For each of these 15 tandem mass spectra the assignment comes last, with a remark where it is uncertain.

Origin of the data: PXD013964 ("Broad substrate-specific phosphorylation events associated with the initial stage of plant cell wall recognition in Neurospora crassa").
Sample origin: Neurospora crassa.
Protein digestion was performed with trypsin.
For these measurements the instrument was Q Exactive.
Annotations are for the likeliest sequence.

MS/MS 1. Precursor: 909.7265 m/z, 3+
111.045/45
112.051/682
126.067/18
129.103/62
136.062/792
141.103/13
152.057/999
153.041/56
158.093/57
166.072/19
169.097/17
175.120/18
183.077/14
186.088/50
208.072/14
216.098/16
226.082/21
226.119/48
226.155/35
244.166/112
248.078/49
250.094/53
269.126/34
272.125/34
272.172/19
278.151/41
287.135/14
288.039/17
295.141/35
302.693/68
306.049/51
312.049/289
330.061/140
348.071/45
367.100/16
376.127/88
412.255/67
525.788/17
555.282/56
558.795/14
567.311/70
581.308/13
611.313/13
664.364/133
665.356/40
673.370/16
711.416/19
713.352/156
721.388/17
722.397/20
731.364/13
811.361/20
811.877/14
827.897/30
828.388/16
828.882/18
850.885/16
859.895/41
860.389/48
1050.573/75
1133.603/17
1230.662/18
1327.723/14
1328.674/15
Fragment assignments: 129.103 [y(1)-H2O+]; 158.093 [a(2)+]; 186.088 [b(2)+]; 226.155 [y(2)-H2O+]; 244.166 [y(2)+]; 269.126 [b(3)-H2O+]; 287.135 [b(3)+]; 412.255 [y(4)+]; 525.788 [y(10)++]; 567.311 [y(11)-H3PO4++]; 664.364 [y(13)-H3PO4++]; 711.416 [y(7)+]; 713.352 [y(13)++]; 1050.573 [y(10)+]; 1133.603 [y(11)-H3PO4+]; 1230.662 [y(12)-H3PO4+]; 1327.723 [y(13)-H3PO4+]
Plausible peptides: {"NATS(+79.97)S(+79.97)PQVTNAAPPT(+79.97)PNQGNKPAPK": 0.55, "NATSS(+79.97)PQVT(+79.97)NAAPPT(+79.97)PNQGNKPAPK": 0.15, "NAT(+79.97)SS(+79.97)PQVTNAAPPT(+79.97)PNQGNKPAPK": 0.10, "NATS(+79.97)SPQVT(+79.97)NAAPPT(+79.97)PNQGNKPAPK": 0.05}

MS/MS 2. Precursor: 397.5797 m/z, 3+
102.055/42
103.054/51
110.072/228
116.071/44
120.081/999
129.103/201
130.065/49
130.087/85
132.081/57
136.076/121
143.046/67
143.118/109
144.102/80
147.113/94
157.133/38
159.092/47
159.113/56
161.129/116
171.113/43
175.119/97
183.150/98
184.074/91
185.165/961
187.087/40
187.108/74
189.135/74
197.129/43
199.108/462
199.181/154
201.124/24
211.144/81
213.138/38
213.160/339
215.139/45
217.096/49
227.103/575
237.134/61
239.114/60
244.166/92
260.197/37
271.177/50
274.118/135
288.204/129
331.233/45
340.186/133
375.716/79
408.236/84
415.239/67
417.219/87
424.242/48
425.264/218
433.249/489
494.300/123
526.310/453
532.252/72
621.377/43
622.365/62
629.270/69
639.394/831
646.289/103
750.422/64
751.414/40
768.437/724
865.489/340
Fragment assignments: 102.055 [immonium E]; 110.072 [immonium H]; 183.150 [int. LP-CO]; 185.165 [a(2)+]; 189.135 [y(1)+]; 197.129 [int. LT-H2O]; 199.108 [int. PE-CO]; 211.144 [int. LP]; 213.138 [y(3)++]; 213.160 [b(2)+]; 215.139 [int. LT]; 227.103 [int. PE]; 237.134 [int. HV]; 239.114 [int. TH]; 271.177 [y(2)-NH3+]; 288.204 [y(2)+]; 340.186 [int. LPE]; 375.716 [y(6)-H2O++]; 408.236 [y(3)-NH3+]; 424.242 [y(7)-H2O++]; 425.264 [y(3)+]; 433.249 [y(7)++]; 526.310 [y(4)+]; 622.365 [y(5)-NH3+]; 639.394 [y(5)+]; 750.422 [y(6)-H2O+]; 751.414 [y(6)-NH3+]; 768.437 [y(6)+]; 865.489 [y(7)+]
Plausible peptides: {"VILPELTHVR(+14.02)": 0.90}

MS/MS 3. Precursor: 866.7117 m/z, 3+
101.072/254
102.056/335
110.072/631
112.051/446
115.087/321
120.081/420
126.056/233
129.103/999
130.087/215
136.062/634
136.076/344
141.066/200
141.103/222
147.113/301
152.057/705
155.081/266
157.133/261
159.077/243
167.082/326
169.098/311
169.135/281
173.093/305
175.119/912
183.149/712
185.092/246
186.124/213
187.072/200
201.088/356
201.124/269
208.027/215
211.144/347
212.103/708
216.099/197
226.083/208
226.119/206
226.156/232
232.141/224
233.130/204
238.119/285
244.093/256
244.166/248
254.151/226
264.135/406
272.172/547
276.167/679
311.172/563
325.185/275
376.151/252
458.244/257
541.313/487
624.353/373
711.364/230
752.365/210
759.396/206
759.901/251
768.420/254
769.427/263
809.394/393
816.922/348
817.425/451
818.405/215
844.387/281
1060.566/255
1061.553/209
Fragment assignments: 102.056 [immonium E]; 110.072 [immonium H]; 129.103 [y(1)-H2O+]; 130.087 [y(1)-NH3+]; 147.113 [y(1)+]; 159.077 [a(2)+]; 186.124 [y(2)-H2O+]; 187.072 [b(2)+]; 809.394 [y(9)+]
Plausible peptides: {"GEPLNTN(+0.98)GVNGEHLS(+79.97)TSPAHGGADGK at M+1": 0.30, "GEPLNTNGVN(+0.98)GEHLS(+79.97)TSPAHGGADGK at M+1": 0.25, "GEPLN(+0.98)TNGVNGEHLS(+79.97)TSPAHGGADGK at M+1": 0.05}

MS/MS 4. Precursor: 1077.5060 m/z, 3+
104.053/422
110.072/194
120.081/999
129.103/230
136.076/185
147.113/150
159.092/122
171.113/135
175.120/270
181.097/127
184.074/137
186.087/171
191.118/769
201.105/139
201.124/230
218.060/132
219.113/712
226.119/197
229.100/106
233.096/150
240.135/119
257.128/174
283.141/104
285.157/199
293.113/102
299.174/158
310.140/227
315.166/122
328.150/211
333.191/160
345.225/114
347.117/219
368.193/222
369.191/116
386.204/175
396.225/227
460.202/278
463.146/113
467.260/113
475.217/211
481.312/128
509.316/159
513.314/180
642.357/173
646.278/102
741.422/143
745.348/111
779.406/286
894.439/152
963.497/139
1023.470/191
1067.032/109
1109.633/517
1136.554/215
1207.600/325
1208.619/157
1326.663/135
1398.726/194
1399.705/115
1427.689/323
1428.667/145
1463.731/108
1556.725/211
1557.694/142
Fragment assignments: 104.053 [immonium M]; 110.072 [immonium H]; 120.081 [immonium F]; 129.103 [y(1)-H2O+]; 147.113 [y(1)+]; 191.118 [a(2)+]; 201.105 [b(2)-H2O+]; 219.113 [b(2)+]; 310.140 [int. PTE-H2O]; 328.150 [int. PTE]; 463.146 [int. MTDD]; 475.217 [int. PTEF]; 513.314 [y(4)+]; 642.357 [y(5)+]; 741.422 [y(6)+]; 1109.633 [y(10)+]; 1398.726 [y(13)+]
Plausible peptides: {"AFMTDDGMPMPTEFFLSSDPSAIVEHTKK at M+1": 0.90}

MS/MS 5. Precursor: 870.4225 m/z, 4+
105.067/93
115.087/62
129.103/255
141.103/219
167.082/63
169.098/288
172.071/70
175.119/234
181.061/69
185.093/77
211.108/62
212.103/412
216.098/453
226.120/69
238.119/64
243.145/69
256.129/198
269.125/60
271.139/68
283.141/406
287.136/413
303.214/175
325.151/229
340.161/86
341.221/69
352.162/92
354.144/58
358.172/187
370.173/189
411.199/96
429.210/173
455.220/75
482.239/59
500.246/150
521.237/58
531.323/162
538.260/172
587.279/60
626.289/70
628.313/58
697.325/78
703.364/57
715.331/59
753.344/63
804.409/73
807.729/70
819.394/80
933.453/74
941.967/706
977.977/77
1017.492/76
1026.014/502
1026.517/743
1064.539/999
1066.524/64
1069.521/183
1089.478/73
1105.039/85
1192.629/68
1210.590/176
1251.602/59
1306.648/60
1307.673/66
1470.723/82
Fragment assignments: 141.103 [int. PA-CO]; 167.082 [int. SP-H2O]; 169.098 [int. PA]; 175.119 [y(1)+]; 185.093 [int. SP]; 212.103 [int. PN]; 216.098 [b(2)+]; 238.119 [int. SPA-H2O]; 243.145 [int. NK]; 256.129 [int. SPA]; 269.125 [b(3)-H2O+]; 271.139 [int. QAA]; 283.141 [int. APN]; 287.136 [b(3)+]; 303.214 [y(2)+]; 340.161 [b(4)-H2O+]; 358.172 [b(4)+]; 370.173 [int. PNAS]; 411.199 [b(5)-H2O+]; 429.210 [b(5)+]; 482.239 [b(6)-H2O+]; 500.246 [b(6)+]; 531.323 [y(4)+]; 538.260 [int. PAPNAS]; 587.279 [b(7)+]; 626.289 [b(8)-H2O+]; 628.313 [y(17)+++]; 697.325 [b(9)-H2O+]; 703.364 [y(6)+]; 715.331 [b(9)+]; 804.409 [y(7)+]; 933.453 [y(17)-NH3++]; 941.967 [y(17)++]; 1017.492 [y(19)-NH3++]; 1026.014 [y(19)++]; 1026.517 [y(19)++ M+1]; 1064.539 [y(9)+]; 1069.521 [y(20)++]; 1105.039 [y(21)++]; 1192.629 [y(10)+]; 1210.590 [y(23)++]
Plausible peptides: {"SQAAAASGASSPAPNASPAPASSAYNKPYTGDVEKR at M+2": 0.98}

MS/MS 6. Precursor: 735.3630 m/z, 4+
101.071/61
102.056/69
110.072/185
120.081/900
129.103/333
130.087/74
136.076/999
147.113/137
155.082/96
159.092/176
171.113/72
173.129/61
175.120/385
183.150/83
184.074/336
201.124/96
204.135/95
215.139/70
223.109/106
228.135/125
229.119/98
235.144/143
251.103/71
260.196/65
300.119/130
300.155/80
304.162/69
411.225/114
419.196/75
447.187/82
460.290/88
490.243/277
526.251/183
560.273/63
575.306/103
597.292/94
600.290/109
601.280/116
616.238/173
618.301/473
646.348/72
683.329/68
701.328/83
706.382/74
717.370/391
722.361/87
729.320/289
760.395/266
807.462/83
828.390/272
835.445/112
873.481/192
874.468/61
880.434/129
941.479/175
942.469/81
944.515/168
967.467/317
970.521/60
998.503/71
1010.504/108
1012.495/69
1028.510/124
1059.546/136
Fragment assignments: 101.071 [immonium Q]; 102.056 [immonium E]; 110.072 [immonium H]; 120.081 [immonium F]; 136.076 [immonium Y]; 155.082 [int. PG]; 159.092 [immonium W]; 173.129 [int. LS-CO]; 175.120 [y(1)+]; 201.124 [int. LS]; 223.109 [int. SY-CO]; 228.135 [int. VQ]; 251.103 [int. SY]; 300.119 [int. PSD]; 304.162 [y(2)+]; 447.187 [int. PSDF]; 490.243 [y(3)+]; 560.273 [int. PSDFL]; 600.290 [y(4)-H2O+]; 601.280 [y(4)-NH3+]; 616.238 [b(5)+]; 618.301 [y(4)+]; 701.328 [a(6)+]; 717.370 [y(5)+]; 729.320 [b(6)+]; 828.390 [b(7)+]; 880.434 [y(6)+]; 941.479 [b(8)+]; 967.467 [y(7)+]; 1010.504 [b(9)-H2O+]; 1028.510 [b(9)+]
Plausible peptides: {"SDFEHLVLSPGTKPSDFLSYVQWER at M+1": 0.99}

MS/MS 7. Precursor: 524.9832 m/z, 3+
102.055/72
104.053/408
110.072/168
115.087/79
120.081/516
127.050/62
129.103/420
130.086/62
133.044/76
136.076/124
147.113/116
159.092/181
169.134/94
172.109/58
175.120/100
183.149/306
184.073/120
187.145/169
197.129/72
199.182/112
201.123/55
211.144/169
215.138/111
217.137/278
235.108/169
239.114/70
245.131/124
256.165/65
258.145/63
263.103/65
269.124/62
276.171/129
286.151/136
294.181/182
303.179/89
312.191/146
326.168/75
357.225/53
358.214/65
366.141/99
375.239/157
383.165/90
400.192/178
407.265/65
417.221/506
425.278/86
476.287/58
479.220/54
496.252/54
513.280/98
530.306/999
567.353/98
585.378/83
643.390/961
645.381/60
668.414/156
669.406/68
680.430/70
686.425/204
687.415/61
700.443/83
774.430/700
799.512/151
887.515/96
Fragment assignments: 104.053 [immonium M]; 120.081 [immonium F]; 169.134 [int. VP-CO]; 172.109 [y(1)-NH3+]; 183.149 [int. PI-CO]; 187.145 [int. IT-CO]; 197.129 [int. VP]; 211.144 [int. PI]; 215.138 [int. IT]; 217.137 [int. IM-CO]; 245.131 [int. IM]; 276.171 [b(2)+]; 286.151 [y(2)-NH3+]; 294.181 [int. PIT-H2O]; 303.179 [y(2)+]; 312.191 [int. PIT]; 357.225 [b(3)-H2O+]; 358.214 [b(3)-NH3+]; 375.239 [b(3)+]; 400.192 [y(3)-NH3+]; 417.221 [y(3)+]; 425.278 [int. PITI]; 513.280 [y(4)-NH3+]; 530.306 [y(4)+]; 585.378 [b(5)+]; 643.390 [y(5)+]; 668.414 [b(6)-H2O+]; 669.406 [int. PITIML]; 686.425 [b(6)+]; 774.430 [y(6)+]; 799.512 [b(7)+]; 887.515 [y(7)+]
Plausible peptides: {"FKVPITIMLINNR(+14.02)": 0.85}

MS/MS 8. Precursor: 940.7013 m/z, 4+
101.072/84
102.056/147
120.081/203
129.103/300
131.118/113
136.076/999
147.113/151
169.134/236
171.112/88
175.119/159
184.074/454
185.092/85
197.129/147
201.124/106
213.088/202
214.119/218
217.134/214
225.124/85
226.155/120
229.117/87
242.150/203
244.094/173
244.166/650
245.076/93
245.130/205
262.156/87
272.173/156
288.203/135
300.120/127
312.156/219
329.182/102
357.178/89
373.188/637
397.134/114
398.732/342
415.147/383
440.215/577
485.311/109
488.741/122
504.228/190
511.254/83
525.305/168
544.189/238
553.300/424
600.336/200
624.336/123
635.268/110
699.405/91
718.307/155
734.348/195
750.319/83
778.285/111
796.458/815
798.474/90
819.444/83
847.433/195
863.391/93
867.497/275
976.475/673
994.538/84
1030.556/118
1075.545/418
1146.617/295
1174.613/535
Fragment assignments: 101.072 [immonium Q]; 102.056 [immonium E]; 120.081 [immonium F]; 129.103 [y(1)-H2O+]; 136.076 [immonium Y]; 147.113 [y(1)+]; 169.134 [int. VP-CO]; 171.112 [int. LG]; 185.092 [int. PD-CO]; 197.129 [int. VP]; 201.124 [int. EV-CO]; 213.088 [int. PD]; 217.134 [int. PF-CO]; 226.155 [y(2)-H2O+]; 229.117 [int. EV]; 242.150 [int. QI]; 244.094 [int. DQ]; 244.166 [y(2)+]; 245.076 [int. DE]; 245.130 [int. PF]; 300.120 [int. PDS]; 312.156 [int. PVD]; 357.178 [int. DQI]; 373.188 [int. PFQ]; 398.732 [y(7)++]; 415.147 [int. PDSD]; 440.215 [int. PVDQ]; 485.311 [y(4)+]; 488.741 [b(8)++]; 504.228 [int. PFQM]; 544.189 [int. PDSDE]; 553.300 [int. PVDQI]; 600.336 [y(5)+]; 635.268 [int. PFQMM]; 699.405 [y(6)+]; 734.348 [b(6)+]; 796.458 [y(7)+]; 847.433 [b(7)+]; 867.497 [y(8)+]; 976.475 [b(8)+]; 1030.556 [y(9)+]; 1075.545 [b(9)+]; 1146.617 [a(10)+]; 1174.613 [b(10)+]
Plausible peptides: {"YRDELGIEVVPFQMMTYLPDSDEYAPVDQIPK at M+1": 0.70, "YRDELGIEVVPFQ(+0.98)MMTYLPDSDEYAPVDQIPK": 0.15}

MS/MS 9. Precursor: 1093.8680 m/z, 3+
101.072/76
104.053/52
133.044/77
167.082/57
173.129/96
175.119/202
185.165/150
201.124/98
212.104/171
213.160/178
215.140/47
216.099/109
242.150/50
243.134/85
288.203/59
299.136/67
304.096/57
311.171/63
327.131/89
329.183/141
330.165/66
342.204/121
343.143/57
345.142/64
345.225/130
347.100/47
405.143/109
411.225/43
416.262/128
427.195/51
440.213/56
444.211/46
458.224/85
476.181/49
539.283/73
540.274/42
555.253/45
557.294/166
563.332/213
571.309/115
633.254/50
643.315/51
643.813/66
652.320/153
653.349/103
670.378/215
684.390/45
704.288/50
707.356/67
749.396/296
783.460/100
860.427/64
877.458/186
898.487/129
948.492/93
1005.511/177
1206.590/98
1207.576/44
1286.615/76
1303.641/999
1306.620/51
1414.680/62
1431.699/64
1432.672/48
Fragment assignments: 101.072 [immonium Q]; 104.053 [immonium M]; 133.044 [immonium C(cam)]; 173.129 [int. SL-CO]; 175.119 [y(1)+]; 185.165 [a(2)+]; 201.124 [int. SL]; 212.104 [int. PN]; 213.160 [b(2)+]; 215.140 [int. IT]; 216.099 [int. SQ]; 242.150 [int. QL]; 243.134 [int. LE]; 288.203 [y(2)+]; 299.136 [int. PNS]; 304.096 [int. GMD]; 311.171 [int. SQL-H2O]; 327.131 [int. ESQ-H2O]; 329.183 [int. SQL]; 330.165 [int. LES]; 342.204 [b(3)+]; 345.142 [int. ESQ]; 345.225 [y(3)+]; 347.100 [int. DAC(+57.02)]; 405.143 [int. TGMD]; 411.225 [b(4)-H2O+]; 416.262 [y(4)+]; 427.195 [int. QPNS]; 458.224 [int. LESQ]; 539.283 [b(5)-H2O+]; 555.253 [int. PNSGAQ]; 557.294 [b(5)+]; 563.332 [y(5)+]; 643.315 [y(13)-H2O++]; 643.813 [y(13)-NH3++]; 652.320 [y(13)++]; 653.349 [b(6)-NH3+]; 670.378 [b(6)+]; 749.396 [y(7)+]; 783.460 [b(7)+]; 860.427 [y(8)-NH3+]; 877.458 [y(8)+]; 898.487 [b(8)+]; 948.492 [y(9)+]; 1005.511 [y(10)+]; 1206.590 [y(12)+]; 1286.615 [y(13)-NH3+]; 1303.641 [y(13)+]; 1414.680 [y(14)-NH3+]; 1431.699 [y(14)+]
Plausible peptides: {"VLESQLIDITGMDAC(+57.02)SLQPNSGAQGEFAGLR at M+2": 0.98}

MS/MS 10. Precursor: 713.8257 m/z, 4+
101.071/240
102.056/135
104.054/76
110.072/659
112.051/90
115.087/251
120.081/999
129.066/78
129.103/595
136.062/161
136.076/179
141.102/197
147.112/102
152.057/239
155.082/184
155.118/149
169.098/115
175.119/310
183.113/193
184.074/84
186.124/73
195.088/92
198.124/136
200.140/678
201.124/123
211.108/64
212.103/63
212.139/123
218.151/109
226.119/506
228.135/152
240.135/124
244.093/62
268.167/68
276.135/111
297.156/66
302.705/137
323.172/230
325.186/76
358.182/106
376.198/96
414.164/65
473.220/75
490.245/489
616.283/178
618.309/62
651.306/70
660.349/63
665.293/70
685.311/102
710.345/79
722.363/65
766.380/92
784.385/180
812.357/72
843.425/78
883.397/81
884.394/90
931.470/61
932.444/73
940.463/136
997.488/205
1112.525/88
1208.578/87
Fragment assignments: 101.071 [immonium Q]; 102.056 [immonium E]; 104.054 [immonium M]; 110.072 [immonium H]; 175.119 [y(1)+]; 200.140 [a(2)+]; 211.108 [b(2)-NH3+]; 212.103 [int. GPG]; 226.119 [int. PGA]; 228.135 [b(2)+]; 297.156 [b(3)-H3PO4+]; 323.172 [int. PQP]; 358.182 [y(6)++]; 473.220 [y(4)-NH3+]; 490.245 [y(4)+]; 618.309 [y(5)+]; 843.425 [y(8)+]; 940.463 [y(9)+]; 997.488 [y(10)+]; 1112.525 [y(11)+]; 1208.578 [y(12)-NH3+]
Plausible peptides: {"NIS(+79.97)DTQLAHAASAHELDGPGAPQPSMR at M+1": 0.40, "NISDTQLAHAAS(+79.97)AHELDGPGAPQPSMR at M+1": 0.30, "NISDT(+79.97)QLAHAASAHELDGPGAPQPSMR at M+1": 0.15}

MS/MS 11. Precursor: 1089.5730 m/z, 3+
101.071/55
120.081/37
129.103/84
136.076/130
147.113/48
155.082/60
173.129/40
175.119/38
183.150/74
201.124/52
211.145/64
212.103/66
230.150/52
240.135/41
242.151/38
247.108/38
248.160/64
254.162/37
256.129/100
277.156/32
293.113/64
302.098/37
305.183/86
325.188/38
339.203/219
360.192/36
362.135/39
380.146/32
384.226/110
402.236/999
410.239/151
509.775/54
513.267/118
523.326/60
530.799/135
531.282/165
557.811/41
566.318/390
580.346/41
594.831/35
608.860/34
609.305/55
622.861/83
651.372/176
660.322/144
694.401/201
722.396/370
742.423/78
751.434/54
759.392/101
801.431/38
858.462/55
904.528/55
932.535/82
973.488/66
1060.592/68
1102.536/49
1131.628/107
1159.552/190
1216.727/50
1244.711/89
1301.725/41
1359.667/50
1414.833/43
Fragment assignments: 101.071 [immonium Q]; 129.103 [y(1)-H2O+]; 136.076 [immonium Y]; 147.113 [y(1)+]; 155.082 [int. PG]; 173.129 [int. LS-CO]; 183.150 [int. IP-CO]; 201.124 [int. LS]; 211.145 [int. IP]; 212.103 [int. PN]; 230.150 [y(2)-H2O+]; 242.151 [int. IQ]; 248.160 [y(2)+]; 254.162 [b(2)+]; 256.129 [int. PGT]; 277.156 [int. LY]; 293.113 [int. YE]; 302.098 [int. GED]; 305.183 [y(3)+]; 325.188 [int. PNI]; 339.203 [int. PIQ]; 362.135 [int. YES-H2O]; 380.146 [int. YES]; 384.226 [y(4)-H2O+]; 402.236 [y(4)+]; 410.239 [int. PIQA]; 513.267 [y(5)-H2O+]; 523.326 [int. PIQAI]; 530.799 [b(10)++]; 531.282 [y(5)+]; 557.811 [b(11)-NH3++]; 566.318 [b(11)++]; 580.346 [int. PIQAIG]; 609.305 [b(6)+]; 622.861 [b(12)++]; 651.372 [b(13)++]; 660.322 [y(6)+]; 694.401 [a(7)+]; 722.396 [b(7)+]; 742.423 [b(15)-H2O++]; 751.434 [b(15)++]; 759.392 [y(7)+]; 801.431 [b(8)-H2O+]; 858.462 [y(8)+]; 932.535 [b(9)+]; 973.488 [y(9)+]; 1060.592 [b(10)+]; 1102.536 [y(10)+]; 1131.628 [b(11)+]; 1159.552 [y(11)+]; 1216.727 [a(12)+]; 1244.711 [b(12)+]; 1301.725 [b(13)+]; 1359.667 [y(13)+]; 1414.833 [b(14)+]
Plausible peptides: {"RPGSPNIPIQAIGLSLYESLGEDVVEEPGTK at M+1": 0.99}

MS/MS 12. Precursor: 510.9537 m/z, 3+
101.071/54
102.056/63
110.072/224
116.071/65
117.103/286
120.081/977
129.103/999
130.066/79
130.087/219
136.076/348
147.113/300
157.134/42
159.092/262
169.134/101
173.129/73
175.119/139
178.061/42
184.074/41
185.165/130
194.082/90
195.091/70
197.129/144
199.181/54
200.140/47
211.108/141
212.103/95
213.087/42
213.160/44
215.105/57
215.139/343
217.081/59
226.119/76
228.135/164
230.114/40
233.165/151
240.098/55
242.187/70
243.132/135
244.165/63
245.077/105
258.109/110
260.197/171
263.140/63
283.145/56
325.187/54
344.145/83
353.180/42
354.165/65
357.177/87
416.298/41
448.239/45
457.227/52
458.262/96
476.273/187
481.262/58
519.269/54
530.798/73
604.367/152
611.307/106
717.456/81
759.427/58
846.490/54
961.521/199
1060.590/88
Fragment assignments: 101.071 [immonium Q]; 102.056 [immonium E]; 129.103 [y(1)-H2O+]; 130.087 [y(1)-NH3+]; 147.113 [y(1)+]; 200.140 [a(2)+]; 211.108 [b(2)-NH3+]; 228.135 [b(2)+]; 242.187 [y(2)-H2O+]; 260.197 [y(2)+]; 344.145 [int. VDE]; 357.177 [b(3)+]; 457.227 [int. ELVD]; 458.262 [y(4)-H2O+]; 476.273 [y(4)+]; 481.262 [y(8)++]; 530.798 [y(9)++]; 604.367 [y(5)+]; 717.456 [y(6)+]; 846.490 [y(7)+]; 961.521 [y(8)+]; 1060.590 [y(9)+]
Plausible peptides: {"VQELVDEIKSELK at M+1": 0.99}

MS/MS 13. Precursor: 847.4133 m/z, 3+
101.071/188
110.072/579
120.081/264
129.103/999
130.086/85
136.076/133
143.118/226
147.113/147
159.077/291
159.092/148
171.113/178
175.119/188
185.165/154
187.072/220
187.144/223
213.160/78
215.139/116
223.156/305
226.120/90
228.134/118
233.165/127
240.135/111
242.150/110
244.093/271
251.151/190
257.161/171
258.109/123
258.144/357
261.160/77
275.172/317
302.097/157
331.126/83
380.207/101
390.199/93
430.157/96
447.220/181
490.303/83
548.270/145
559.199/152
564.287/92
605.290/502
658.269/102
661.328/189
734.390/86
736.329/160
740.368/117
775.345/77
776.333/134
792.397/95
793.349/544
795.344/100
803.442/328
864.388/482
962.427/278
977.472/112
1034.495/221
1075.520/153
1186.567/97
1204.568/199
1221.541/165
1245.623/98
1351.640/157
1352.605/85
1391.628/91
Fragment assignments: 101.071 [immonium Q]; 110.072 [immonium H]; 129.103 [y(1)-H2O+]; 130.086 [y(1)-NH3+]; 143.118 [int. LG-CO]; 147.113 [y(1)+]; 159.077 [a(2)+]; 171.113 [int. LG]; 185.165 [int. VI-CO]; 187.072 [b(2)+]; 213.160 [int. VI]; 228.134 [int. GLG]; 242.150 [int. IQ]; 244.093 [int. DQ]; 257.161 [y(2)-H2O+]; 258.109 [int. QE]; 258.144 [y(2)-NH3+]; 275.172 [y(2)+]; 302.097 [b(3)+]; 331.126 [int. GTGD]; 390.199 [y(3)+]; 430.157 [b(4)+]; 447.220 [y(4)+]; 548.270 [y(5)+]; 559.199 [b(5)+]; 605.290 [y(6)+]; 658.269 [b(6)+]; 736.329 [y(7)+]; 775.345 [y(8)-H2O+]; 793.349 [y(8)+]; 864.388 [y(9)+]; 977.472 [y(10)+]; 1034.495 [y(11)+]; 1221.541 [b(12)+]
Plausible peptides: {"DADQEVIQHGGALGLGIAGMGTGDQK at M+2": 0.99}

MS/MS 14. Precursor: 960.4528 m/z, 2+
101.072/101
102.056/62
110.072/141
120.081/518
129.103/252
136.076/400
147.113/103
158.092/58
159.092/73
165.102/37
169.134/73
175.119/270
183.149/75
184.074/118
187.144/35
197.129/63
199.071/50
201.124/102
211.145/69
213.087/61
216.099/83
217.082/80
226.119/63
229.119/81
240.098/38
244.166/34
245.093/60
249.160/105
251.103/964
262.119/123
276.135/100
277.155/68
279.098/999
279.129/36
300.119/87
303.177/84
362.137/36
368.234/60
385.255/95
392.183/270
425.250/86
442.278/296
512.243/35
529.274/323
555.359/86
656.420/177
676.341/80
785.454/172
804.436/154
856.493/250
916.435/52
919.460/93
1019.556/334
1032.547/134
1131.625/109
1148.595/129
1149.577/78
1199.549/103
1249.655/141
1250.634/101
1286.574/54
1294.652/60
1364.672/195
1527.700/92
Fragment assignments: 102.056 [immonium E]; 136.076 [immonium Y]; 158.092 [y(1)-NH3+]; 175.119 [y(1)+]; 183.149 [int. PL-CO]; 199.071 [int. DT-H2O]; 211.145 [int. PL]; 217.082 [int. DT]; 249.160 [int. YL-CO]; 251.103 [a(2)+]; 277.155 [int. YL]; 279.098 [b(2)+]; 368.234 [y(3)-NH3+]; 385.255 [y(3)+]; 392.183 [b(3)+]; 425.250 [y(4)-NH3+]; 442.278 [y(4)+]; 555.359 [y(5)+]; 785.454 [y(7)+]; 856.493 [y(8)+]; 1019.556 [y(9)+]; 1148.595 [y(10)+]; 1249.655 [y(11)+]; 1364.672 [y(12)+]
Plausible peptides: {"DYLYDTEYAETLGPLR at M+1": 0.99}

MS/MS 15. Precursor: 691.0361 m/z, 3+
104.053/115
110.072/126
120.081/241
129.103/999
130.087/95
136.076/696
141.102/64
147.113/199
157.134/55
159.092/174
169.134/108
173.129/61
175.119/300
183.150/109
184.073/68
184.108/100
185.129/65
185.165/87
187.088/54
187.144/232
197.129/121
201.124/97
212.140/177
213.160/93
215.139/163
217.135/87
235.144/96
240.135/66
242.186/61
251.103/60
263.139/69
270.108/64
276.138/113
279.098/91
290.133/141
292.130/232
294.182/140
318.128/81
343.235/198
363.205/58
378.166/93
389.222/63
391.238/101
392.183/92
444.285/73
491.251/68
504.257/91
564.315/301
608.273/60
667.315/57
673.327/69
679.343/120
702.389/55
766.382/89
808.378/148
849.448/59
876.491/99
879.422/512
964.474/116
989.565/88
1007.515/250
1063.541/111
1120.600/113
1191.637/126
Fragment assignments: 104.053 [immonium M]; 120.081 [immonium F]; 136.076 [immonium Y]; 175.119 [y(1)+]; 212.140 [b(2)-CH4SO+]; 276.138 [b(2)+]; 378.166 [int. DYV]; 389.222 [b(3)+]; 392.183 [int. LDY]; 491.251 [int. LDYV]; 564.315 [y(4)+]; 667.315 [b(5)+]; 679.343 [y(5)+]; 766.382 [b(6)+]; 808.378 [y(6)+]; 879.422 [y(7)+]; 1007.515 [y(8)+]; 1120.600 [y(9)+]; 1191.637 [y(10)+]
Plausible peptides: {"M(+15.99)KLDYVLALKAEDFLER at M+1": 0.99}